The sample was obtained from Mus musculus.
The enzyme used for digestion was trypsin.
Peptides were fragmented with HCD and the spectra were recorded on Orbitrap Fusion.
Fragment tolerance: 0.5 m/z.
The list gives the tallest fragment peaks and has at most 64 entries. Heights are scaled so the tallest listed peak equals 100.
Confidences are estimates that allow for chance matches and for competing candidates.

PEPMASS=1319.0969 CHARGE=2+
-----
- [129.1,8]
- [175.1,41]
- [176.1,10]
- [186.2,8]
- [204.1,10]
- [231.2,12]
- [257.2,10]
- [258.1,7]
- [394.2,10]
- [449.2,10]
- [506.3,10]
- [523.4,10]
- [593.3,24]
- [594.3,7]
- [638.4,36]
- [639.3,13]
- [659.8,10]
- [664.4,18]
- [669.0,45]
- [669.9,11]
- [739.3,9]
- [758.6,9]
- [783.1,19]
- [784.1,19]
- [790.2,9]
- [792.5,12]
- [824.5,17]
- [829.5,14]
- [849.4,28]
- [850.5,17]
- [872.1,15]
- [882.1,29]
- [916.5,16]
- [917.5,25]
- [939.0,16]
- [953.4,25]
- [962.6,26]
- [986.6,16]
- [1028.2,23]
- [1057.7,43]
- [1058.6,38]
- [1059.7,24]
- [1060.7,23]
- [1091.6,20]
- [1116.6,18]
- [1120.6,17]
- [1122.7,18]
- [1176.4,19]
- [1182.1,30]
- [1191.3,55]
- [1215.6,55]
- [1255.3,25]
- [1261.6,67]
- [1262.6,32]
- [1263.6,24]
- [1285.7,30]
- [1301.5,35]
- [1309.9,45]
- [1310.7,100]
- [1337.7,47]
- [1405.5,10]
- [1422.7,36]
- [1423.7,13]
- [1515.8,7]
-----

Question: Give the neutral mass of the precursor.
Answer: M = (m/z − 1.00728) × 2 = 2636.179 Da.

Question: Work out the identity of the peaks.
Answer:
y4: 449.2
y5: 506.3
y6: 593.3
y7: 664.4
y8: 792.5
y9: 849.4
y10: 962.6
y11: 1091.6
y14: 1422.7
y21++: 1122.7
y22++: 1191.3
y23++: 1255.3
b3: 394.2
b4: 523.4
b5: 638.4
b7: 824.5
b8: 953.4
b9: 1116.6
b10: 1215.6
y1-H2O: 129.1
b11-NH3: 1301.5
b2 or y2-H2O: 257.2
b22++ or y22-H2O++: 1182.1
p-H2O++: 1309.9
y6 iso1: 594.3
b5 iso1: 639.3
y9 iso1: 850.5
y14 iso1: 1423.7

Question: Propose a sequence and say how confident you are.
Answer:
* KKHEDGEEYVCPMELGQASGSSQK | very high

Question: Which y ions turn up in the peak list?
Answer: y4, y5, y6, y7, y8, y9, y10, y11, y14, y21, y22 and y23.

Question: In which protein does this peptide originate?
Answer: Liprin-beta-1 (Ppfibp1, Q8C8U0), residues 875 to 898.

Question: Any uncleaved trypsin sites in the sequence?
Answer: The missed-cleavage count is 2, with no cut after K1 and K2.